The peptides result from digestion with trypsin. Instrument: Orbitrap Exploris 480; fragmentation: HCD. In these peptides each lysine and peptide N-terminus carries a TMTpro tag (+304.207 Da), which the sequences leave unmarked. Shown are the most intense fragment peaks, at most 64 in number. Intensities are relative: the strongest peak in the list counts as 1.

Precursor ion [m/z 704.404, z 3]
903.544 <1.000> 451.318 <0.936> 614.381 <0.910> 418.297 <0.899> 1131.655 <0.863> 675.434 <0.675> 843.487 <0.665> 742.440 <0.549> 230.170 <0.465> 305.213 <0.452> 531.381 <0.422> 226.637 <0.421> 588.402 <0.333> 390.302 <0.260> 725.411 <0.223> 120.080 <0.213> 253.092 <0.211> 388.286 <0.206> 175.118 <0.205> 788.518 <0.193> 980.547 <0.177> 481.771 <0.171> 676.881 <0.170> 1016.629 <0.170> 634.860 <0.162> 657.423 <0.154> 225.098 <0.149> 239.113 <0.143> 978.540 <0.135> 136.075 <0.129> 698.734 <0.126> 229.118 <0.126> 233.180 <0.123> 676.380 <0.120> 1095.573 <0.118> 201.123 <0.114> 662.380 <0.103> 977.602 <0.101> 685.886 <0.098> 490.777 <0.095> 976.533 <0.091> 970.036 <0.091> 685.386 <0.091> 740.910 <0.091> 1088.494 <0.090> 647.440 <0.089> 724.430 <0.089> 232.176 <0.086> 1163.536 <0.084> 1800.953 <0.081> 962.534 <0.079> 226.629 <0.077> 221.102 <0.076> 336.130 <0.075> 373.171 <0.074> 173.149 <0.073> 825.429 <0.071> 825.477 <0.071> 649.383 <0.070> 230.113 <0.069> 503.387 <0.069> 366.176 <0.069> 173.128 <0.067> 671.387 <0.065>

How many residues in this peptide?
13 residues in total.

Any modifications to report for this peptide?
No, none.

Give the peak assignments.
451.318 -> y1 +K | 614.381 -> y2 +Y | 742.440 -> y3 +Q | 843.487 -> y4 +T | 980.547 -> y5 +H | 490.777 -> y5++ | 1095.573 -> y6 +D | 418.297 -> b1 +L | 531.381 -> b2 +L | 588.402 -> b3 +G | 675.434 -> b4 +S | 788.518 -> b5 +I | 903.544 -> b6 +D | 1016.629 -> b7 +I | 1131.655 -> b8 +D | 634.860 -> b9++ +H | 685.386 -> b10++ +T | 724.430 -> y3-H2O | 725.411 -> y3-NH3 | 825.477 -> y4-H2O | 962.534 -> y5-H2O | 481.771 -> y5-H2O++ | 657.423 -> b4-H2O | 676.380 -> b10-H2O++ | 390.302 -> a1 | 503.387 -> a2 | 647.440 -> a4 | 698.734 -> parent-NH3+++ | 173.128 -> SI-CO internal | 201.123 -> SI internal | 221.102 -> HT-H2O internal | 225.098 -> DH-CO internal | 229.118 -> ID internal | 230.113 -> TQ internal | 239.113 -> HT internal | 253.092 -> DH internal | 366.176 -> IDH internal | 373.171 -> GSID internal | 136.075 -> Y immonium | 305.213 -> intact tag | 676.881 -> b10-H2O++ isotope | 685.886 -> b10++ isotope

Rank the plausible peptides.
LLGSIDIDHTQYK (99%)

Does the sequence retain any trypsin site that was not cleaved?
No site was missed.

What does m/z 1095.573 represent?
What appears at m/z 1095.573 is y6, namely the last 6 residues (DHTQYK), charge 1+.

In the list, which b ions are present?
b1, b2, b3, b4, b5, b6, b7, b8, b9 and b10.